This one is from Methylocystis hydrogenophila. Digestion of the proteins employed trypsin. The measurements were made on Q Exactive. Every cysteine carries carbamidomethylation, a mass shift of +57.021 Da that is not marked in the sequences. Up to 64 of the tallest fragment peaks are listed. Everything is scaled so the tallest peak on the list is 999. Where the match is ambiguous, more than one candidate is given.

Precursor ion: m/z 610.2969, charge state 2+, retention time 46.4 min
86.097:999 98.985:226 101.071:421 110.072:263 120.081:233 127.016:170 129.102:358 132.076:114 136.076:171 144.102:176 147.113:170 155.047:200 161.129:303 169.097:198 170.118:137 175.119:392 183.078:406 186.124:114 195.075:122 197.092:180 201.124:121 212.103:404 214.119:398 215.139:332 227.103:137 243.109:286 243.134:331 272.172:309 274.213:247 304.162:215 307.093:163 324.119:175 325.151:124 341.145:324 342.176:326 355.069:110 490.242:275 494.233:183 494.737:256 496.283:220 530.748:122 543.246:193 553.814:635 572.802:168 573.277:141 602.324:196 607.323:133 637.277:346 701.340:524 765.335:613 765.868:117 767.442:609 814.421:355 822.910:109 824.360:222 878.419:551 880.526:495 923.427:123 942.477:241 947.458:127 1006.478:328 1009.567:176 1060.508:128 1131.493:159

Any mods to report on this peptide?
Yes - oxidation on M6.

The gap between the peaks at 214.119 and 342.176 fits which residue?
Observed 128.057, residue mass 128.059, matched to glutamine (Q).

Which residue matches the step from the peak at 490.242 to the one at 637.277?
Peak-to-peak difference 147.035; matches methionine (M) with oxidation, residue mass 147.035.

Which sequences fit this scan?
VNQLQM[Oxidation]WER
Confidence: secure
Other candidates: none in contention

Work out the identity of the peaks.
| m/z | ion |
|---|---|
| 175.119 | y1+ |
| 304.162 | y2+ |
| 490.242 | y3+ |
| 637.277 | y4+ |
| 765.335 | y5+ |
| 878.419 | y6+ |
| 1006.478 | y7+ |
| 214.119 | b2+ |
| 342.176 | b3+ |
| 573.277 | y4-CH4SO+ |
| 701.340 | y5-CH4SO+ |
| 814.421 | y6-CH4SO+ |
| 942.477 | y7-CH4SO+ |
| 494.737 | y7-H2O++ |
| 197.092 | b2-NH3+ |
| 325.151 | b3-NH3+ |
| 186.124 | a2+ |
| 86.097 | imm L/I |
| 101.071 | imm Q |

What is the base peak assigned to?
The peak at m/z 86.097 comes from imm L/I, that is, the immonium ion of leucine or isoleucine.

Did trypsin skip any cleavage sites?
No.